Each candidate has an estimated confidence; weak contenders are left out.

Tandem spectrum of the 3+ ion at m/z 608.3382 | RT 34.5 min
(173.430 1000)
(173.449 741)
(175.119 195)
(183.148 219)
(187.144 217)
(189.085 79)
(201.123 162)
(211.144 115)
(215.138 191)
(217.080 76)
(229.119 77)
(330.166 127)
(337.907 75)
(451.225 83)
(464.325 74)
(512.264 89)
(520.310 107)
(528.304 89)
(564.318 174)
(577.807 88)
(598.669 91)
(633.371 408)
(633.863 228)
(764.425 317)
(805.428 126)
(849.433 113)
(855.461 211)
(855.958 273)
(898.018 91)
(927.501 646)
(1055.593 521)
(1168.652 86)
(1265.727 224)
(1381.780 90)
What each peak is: y(1) (175.12), y(3) (451.23), y(4) (564.32), y(6) (764.43), y(7) (927.50), y(8) (1055.59), y(8)++ (528.30), y(9) (1168.65), y(10) (1265.73), y(10)++ (633.37), y(14)++ (855.46), b(2) (215.14), b(3) (330.17), a(2) (187.14), internal PI-CO (183.15), internal SL (201.12), internal PI (211.14), internal TD (217.08), internal DI (229.12), y(14)++ 13C (855.96)
Potential peptides: {"ITDIDPIKYSLLFER": 0.99}
Molecular formula: C85H135N19O25; Theoretical neutral mass: 1821.9877 Da; Explained intensity: 60%; Bonds covered: 11 of 14

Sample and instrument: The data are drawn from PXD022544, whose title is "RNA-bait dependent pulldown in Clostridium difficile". The sample under study is from Clostridioides difficile 630. The sample: strain: 630; material: cell lysate; extract: RNA-bait pull-down eluate (streptavidin beads). Proteins were digested with trypsin. Fragmentation by HCD; spectra measured on Orbitrap Fusion.